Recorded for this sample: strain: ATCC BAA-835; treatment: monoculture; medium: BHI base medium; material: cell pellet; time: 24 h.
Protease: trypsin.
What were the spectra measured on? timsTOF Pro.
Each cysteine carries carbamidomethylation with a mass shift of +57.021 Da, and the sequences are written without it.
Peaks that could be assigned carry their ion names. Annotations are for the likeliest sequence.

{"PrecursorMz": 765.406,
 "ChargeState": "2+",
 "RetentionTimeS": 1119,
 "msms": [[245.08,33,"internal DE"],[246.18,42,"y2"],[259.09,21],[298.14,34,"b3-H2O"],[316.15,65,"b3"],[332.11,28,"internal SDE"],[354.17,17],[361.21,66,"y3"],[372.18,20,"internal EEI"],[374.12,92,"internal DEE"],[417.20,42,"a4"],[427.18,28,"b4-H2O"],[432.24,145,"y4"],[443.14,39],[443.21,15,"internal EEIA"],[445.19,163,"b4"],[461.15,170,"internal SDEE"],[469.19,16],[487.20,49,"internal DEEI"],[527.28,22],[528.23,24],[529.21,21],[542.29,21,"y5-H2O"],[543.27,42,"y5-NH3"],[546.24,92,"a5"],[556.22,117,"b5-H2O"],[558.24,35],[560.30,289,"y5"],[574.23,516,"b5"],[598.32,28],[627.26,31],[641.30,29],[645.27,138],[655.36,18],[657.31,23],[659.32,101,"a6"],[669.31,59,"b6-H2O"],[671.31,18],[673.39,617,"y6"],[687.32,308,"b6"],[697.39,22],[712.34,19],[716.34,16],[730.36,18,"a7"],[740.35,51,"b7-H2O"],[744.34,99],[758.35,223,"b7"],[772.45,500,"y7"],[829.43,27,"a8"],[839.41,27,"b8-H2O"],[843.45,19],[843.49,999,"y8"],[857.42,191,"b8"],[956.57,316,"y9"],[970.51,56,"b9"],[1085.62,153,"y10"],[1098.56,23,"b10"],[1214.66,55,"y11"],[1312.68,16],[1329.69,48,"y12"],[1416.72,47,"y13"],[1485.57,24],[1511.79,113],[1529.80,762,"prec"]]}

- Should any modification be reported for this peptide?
  Nope.

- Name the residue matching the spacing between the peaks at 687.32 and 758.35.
  Gap 71.03: alanine (A), residue mass 71.04.

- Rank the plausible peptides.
  1. LSDEEIAVLQADVK [99%]